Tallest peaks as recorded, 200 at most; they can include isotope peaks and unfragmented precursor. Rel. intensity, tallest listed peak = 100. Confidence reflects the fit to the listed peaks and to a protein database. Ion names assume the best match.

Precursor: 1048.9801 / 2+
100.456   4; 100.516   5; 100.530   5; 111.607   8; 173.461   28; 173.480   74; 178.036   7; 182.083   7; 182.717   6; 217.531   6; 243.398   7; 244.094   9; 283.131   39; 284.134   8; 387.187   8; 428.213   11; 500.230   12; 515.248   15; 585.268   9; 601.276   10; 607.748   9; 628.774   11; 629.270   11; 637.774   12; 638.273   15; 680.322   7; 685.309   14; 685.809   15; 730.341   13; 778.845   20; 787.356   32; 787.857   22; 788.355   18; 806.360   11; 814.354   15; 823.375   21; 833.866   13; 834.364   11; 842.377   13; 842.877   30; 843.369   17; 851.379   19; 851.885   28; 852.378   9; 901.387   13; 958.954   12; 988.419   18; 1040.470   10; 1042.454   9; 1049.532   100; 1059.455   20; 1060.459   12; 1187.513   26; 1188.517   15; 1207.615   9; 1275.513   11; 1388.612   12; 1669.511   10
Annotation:
y2 283.131
b16^2 787.356
b18-17^2 842.877
b18^2+i 851.885
b12 1187.513
b16^2+i 787.857
b11 1059.455
b16-17^2 778.845
b18^2 851.379
b10 988.419
b16^2+2i 788.355
b12+i 1188.517
b14-17^2 685.809
b13^2+i 638.273
b17-17^2 814.354
b14-18^2 685.309
b18-18^2 842.377
b9 901.387
b5 500.230
b11+i 1060.459
b13^2 637.774
b13-17^2 629.270
b13-18^2 628.774
parent-17^2 1040.470
b6 601.276
EN internal 244.094
y2+i 284.134
SLAD internal 387.187
y1 182.083
Proposed peptides:
1) AHGAYTGENSAQSLADAGITY (high)
PTMs: none; Molecular formula: C89H133N25O34; Calculated monoisotopic mass: 2095.9447 Da; Error: +0.5 ppm; Intensity explained: 51%; Taxon: Schizosaccharomyces japonicus; Observed mass: 2095.946 Da; Order not shown by the fragments: A1-Y5, G7-N9, L14-D16, A17-G18

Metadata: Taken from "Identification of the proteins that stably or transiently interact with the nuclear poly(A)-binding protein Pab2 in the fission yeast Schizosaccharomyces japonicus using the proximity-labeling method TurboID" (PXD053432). Organism(s): Schizosaccharomyces japonicus. The sample: material: vegetative cells; genotype: Pab2-TurboID fusion; treatment: bait: Pab2-TurboID proximity labeling; extract: streptavidin enrichment of biotinylated proteins. Proteins were proteolysed with trypsin. Fragment spectra were generated by HCD and measured on Orbitrap Fusion.